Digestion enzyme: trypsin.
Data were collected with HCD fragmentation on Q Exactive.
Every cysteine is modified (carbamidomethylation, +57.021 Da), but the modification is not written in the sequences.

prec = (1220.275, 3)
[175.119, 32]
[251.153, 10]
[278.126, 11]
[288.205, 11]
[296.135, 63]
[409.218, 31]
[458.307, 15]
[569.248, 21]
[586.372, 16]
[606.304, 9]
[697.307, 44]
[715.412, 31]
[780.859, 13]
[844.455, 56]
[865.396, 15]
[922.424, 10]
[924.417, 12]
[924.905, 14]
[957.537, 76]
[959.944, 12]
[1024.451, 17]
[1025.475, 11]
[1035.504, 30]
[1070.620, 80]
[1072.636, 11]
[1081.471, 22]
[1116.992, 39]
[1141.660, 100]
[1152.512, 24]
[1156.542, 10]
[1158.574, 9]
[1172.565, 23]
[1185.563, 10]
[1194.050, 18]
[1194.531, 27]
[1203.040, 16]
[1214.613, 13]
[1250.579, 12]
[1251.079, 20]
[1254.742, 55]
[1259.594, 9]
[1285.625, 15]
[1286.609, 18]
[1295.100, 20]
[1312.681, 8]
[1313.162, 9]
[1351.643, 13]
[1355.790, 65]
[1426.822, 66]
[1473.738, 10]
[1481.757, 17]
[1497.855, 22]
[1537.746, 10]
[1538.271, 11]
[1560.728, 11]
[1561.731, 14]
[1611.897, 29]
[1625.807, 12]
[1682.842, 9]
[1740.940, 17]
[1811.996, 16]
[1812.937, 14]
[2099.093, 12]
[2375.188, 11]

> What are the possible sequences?
SAHLCQPAGIHICDGTEAENAATLALLEEQGLIR
Estimated confidence: high, 99%

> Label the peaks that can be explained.
  175.119 y1
  251.153 internal HL
  278.126 b3-H2O
  288.205 y2
  296.135 b3
  409.218 b4
  458.307 y4
  569.248 b5
  586.372 y5
  697.307 b6
  715.412 y6
  780.859 b14++
  844.455 y7
  865.396 b8
  922.424 b9
  924.417 b17++
  957.537 y8
  959.944 b18++
  1024.451 b19++
  1035.504 b10
  1070.620 y9
  1081.471 b20++
  1116.992 b21++
  1141.660 y10
  1152.512 b22++
  1172.565 b11
  1194.050 b23-H2O++
  1194.531 b23-NH3++
  1203.040 b23++
  1214.613 precursor-NH3+++
  1250.579 b24-H2O++
  1251.079 b24-NH3++
  1254.742 y11
  1259.594 b24++
  1285.625 b12
  1295.100 b25++
  1351.643 b26++
  1355.790 y12
  1426.822 y13
  1481.757 y28++
  1497.855 y14
  1560.728 b14
  1561.731 b14 isotope
  1611.897 y15
  1625.807 y30++
  1740.940 y16
  1811.996 y17
  2099.093 y20

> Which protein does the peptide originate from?
Phosphoenolpyruvate carboxykinase [GTP], mitochondrial (Pck2, F1LQJ7), residues 78 to 111 (other genes whose proteins hold it: 1).

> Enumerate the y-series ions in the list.
y1, y2, y4, y5, y6, y7, y8, y9, y10, y11, y12, y13, y14, y15, y16, y17, y20, y28 and y30.

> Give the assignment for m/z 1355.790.
At m/z 1355.790 the ion is y12, which denotes the last 12 residues (TLALLEEQGLIR), charge 1+.

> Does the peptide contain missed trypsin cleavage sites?
None were missed.